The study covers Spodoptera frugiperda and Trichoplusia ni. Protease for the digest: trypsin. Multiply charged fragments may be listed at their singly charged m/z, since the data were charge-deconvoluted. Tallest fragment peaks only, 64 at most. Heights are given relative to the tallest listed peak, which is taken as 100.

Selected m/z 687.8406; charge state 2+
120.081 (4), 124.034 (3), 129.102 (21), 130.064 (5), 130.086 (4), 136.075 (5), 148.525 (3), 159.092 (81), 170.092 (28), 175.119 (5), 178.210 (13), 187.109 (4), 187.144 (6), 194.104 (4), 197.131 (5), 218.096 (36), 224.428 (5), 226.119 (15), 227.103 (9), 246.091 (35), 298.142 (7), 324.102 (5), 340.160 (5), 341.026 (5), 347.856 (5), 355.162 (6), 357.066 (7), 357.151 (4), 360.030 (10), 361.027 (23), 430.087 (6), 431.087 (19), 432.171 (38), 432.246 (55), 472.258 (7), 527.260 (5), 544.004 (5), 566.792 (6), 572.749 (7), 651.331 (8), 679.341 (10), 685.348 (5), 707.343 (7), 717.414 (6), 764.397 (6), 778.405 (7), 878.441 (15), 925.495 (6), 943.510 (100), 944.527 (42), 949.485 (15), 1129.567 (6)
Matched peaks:
y4: 432.246
y7: 717.414
y9: 943.510
y9++: 472.258
b2: 246.091
b3: 432.171
y1-H2O: 129.102
y1-NH3: 130.086
y9-H2O: 925.495
a2: 218.096
internal PE: 227.103
internal PEA: 298.142
imm. W: 159.092
What it could be:
#1 NMWPEALTPSTK [probable]
Modifications: none
Elemental formula: C61H95N15O19S
Calculated monoisotopic mass: 1373.6649 Da
Precursor error: +1.2 ppm
Matched intensity: 54%
Bonds covered: 4 of 11
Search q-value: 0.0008
Protein match: Uncharacterized protein LOC113504100 isoform X1 (LOC113504100, A0A7E5WPC8)
Protein positions: 576-587
Stretches of unproven order: N1-M2, P4-E5, A6-T8, P9-K12